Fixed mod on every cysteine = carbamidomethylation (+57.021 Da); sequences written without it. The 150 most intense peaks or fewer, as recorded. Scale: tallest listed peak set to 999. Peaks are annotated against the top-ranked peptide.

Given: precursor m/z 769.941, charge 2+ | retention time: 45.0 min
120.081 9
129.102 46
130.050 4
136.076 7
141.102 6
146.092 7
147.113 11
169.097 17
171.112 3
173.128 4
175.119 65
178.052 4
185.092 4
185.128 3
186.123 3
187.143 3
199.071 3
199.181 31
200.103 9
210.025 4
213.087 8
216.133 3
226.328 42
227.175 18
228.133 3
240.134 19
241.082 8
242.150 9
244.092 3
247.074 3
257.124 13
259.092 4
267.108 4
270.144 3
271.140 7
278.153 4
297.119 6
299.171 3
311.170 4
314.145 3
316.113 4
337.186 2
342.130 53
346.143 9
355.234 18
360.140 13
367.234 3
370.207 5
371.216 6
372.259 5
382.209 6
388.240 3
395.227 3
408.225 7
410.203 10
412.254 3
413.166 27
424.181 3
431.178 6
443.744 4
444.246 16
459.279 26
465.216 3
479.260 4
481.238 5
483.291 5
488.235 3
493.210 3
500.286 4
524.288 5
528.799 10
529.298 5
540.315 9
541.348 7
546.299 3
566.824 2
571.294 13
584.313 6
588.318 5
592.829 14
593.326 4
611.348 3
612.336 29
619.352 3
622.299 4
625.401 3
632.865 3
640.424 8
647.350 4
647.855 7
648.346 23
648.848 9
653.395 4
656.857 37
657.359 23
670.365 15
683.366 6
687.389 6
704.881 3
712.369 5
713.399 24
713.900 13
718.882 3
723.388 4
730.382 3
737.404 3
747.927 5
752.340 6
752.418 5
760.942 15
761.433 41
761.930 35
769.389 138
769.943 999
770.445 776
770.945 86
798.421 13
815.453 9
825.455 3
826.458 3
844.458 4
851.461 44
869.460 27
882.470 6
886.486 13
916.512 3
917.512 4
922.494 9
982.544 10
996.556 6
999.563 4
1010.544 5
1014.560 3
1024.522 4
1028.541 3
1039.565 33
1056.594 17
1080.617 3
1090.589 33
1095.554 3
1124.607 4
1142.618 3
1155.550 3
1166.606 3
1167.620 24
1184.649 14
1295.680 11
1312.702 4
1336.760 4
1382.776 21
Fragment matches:
y1 +R: 175.119
y3 +GR: 388.240
y4 +A: 459.279
y5 +E: 588.318
y6 +V: 687.389
y7 +Q: 815.453
y7++: 408.225
y8 +A: 886.486
y8++: 443.744
y9 +L: 999.563
y9++: 500.286
y10 +G: 1056.594
y10++: 528.799
y11 +Q: 1184.649
y11++: 592.829
y12 +Q: 1312.702
y12++: 656.857
y13++ +L: 713.399
b2 +LL: 227.175
b3 +Q: 355.234
b4 +Q: 483.291
b5 +G: 540.315
b6 +L: 653.395
y3-NH3: 371.216
y5-NH3: 571.294
y6-NH3: 670.365
y7-NH3: 798.421
y8-NH3: 869.460
y9-NH3: 982.544
y10-NH3: 1039.565
y11-NH3: 1167.620
y11-NH3++: 584.313
y12-NH3: 1295.680
y12-H2O++: 647.855
y12-NH3++: 648.346
y13-NH3++: 704.881
a2: 199.181
a6: 625.401
p-H2O++: 760.942
p-NH3++: 761.433
p++: 769.943
GL internal: 171.112
LA internal: 185.128
AQ internal: 200.103
QV internal: 228.133
LQ internal: 242.150
QQ internal: 257.124
QGL internal: 299.171
QQG internal: 314.145
LQQ internal: 370.207
LAQV internal: 412.254
y10++ iso1: 529.298
y11++ iso1: 593.326
y12-NH3++ iso1: 648.848
y12++ iso1: 657.359
y13++ iso1: 713.900
p-NH3++ iso1: 761.930
p++ iso1: 770.445
p++ iso2: 770.945
Candidate: LLQQGLAQVEAGRR
ID confidence: confident
PTMs: none
Formula: C65H115N23O20
Intensity explained: 75%
Bonds covered: 12 of 13
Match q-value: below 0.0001
Organism: Rattus norvegicus
Precursor neutral mass: 1537.867 Da

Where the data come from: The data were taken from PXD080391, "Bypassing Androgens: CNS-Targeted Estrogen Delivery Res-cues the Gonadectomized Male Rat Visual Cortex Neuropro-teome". Biological source: Rattus norvegicus. The study asks how androgen deprivation by orchiectomy changes the visual cortex proteome of male Brown Norway rats. It also tests whether brain-targeted estradiol delivery from DHED prodrug eye drops reverses these changes. The discovery comparison is intact (naive) versus orchiectomized rats, n=5 each; a second set compares orchiectomized rats given DHED or vehicle eye drops for 21 days. Sample conditions: strain: Brown Norway; material: visual cortex; treatment: orchiectomy. The proteins were cleaved with trypsin. Recorded on Orbitrap Exploris 480.